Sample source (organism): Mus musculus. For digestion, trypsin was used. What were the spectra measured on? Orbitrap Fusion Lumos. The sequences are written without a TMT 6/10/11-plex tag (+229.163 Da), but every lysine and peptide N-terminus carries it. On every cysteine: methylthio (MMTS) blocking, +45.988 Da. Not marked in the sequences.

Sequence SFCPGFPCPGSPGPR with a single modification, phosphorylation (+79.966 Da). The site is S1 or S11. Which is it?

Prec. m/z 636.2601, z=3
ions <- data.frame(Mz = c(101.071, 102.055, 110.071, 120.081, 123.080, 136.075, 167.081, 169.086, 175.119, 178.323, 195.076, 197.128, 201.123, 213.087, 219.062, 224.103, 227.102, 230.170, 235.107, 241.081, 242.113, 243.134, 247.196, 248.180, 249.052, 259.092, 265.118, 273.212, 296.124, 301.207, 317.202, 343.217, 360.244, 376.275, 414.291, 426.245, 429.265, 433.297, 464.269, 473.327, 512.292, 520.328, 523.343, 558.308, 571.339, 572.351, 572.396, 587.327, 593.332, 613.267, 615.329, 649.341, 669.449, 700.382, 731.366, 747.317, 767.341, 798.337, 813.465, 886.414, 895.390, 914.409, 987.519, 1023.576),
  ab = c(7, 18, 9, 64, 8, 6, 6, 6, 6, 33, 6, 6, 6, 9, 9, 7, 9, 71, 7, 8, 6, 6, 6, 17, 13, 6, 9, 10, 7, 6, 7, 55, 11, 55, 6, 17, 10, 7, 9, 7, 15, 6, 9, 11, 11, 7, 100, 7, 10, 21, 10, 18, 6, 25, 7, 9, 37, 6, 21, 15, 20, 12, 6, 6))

The site is S11, and the peptide is written SFCPGFPCPGS(+79.97)PGPR. b3 at 613.267, b5 at 767.341 and b6 at 914.409 will fit S11 but will not fit S1.

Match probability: 0.99
Fragment matches:
175.119 → y1
426.245 → y4
747.317 → y7
317.202 → b1
464.269 → b2
613.267 → b3
767.341 → b5
914.409 → b6
649.341 → y7-H3PO4
798.337 → y8-H3PO4
895.390 → y9-H3PO4
886.414 → a6
120.081 → imm. F
230.170 → whole tag